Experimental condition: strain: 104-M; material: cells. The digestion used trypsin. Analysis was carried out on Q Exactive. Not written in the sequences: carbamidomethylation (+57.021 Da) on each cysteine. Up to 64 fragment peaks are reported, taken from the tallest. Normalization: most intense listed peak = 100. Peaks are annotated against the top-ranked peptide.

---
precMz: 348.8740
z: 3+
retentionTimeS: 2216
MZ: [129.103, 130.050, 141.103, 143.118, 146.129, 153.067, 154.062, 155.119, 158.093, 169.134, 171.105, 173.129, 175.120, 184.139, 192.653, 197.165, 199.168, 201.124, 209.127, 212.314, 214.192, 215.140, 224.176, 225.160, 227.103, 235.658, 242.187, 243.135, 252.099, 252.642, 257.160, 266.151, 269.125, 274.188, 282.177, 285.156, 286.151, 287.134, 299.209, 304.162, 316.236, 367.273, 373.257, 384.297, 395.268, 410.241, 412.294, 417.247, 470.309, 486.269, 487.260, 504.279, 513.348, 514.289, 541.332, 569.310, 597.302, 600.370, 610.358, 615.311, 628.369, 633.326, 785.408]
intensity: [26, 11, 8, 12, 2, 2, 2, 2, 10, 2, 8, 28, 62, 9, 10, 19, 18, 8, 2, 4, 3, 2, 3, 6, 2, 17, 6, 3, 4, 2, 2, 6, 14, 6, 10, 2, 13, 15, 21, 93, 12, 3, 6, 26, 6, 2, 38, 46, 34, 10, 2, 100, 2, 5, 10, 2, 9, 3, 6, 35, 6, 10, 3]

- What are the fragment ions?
  b3-H2O++ (141.103), y1-NH3 (158.093), internal-SL-CO (173.129), y1 (175.120), internal-SL (201.124), y3++ (209.127), a2 (214.192), internal-IE-CO (215.140), b2-H2O (224.176), b2-NH3 (225.160), b2 (242.187), internal-IE (243.135), y4++ (252.642), y2-H2O (286.151), y2-NH3 (287.134), b3 (299.209), y2 (304.162), a4 (384.297), b4-NH3 (395.268), b4 (412.294), y3 (417.247), y4-H2O (486.269), y4 (504.279), b5 (541.332), a6 (600.370), b6-H2O (610.358), y5-H2O (615.311), b6 (628.369), y5 (633.326)

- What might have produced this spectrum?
  KLGIESLER [0.99]

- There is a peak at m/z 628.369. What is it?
  The peak at m/z 628.369 is assigned to b6, which represents the first 6 residues (KLGIES), charge 1+.

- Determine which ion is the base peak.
  m/z 504.279 is assigned as y4, that is, the last 4 residues (SLER), charge 1+.

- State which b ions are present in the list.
  b2, b3, b4, b5 and b6.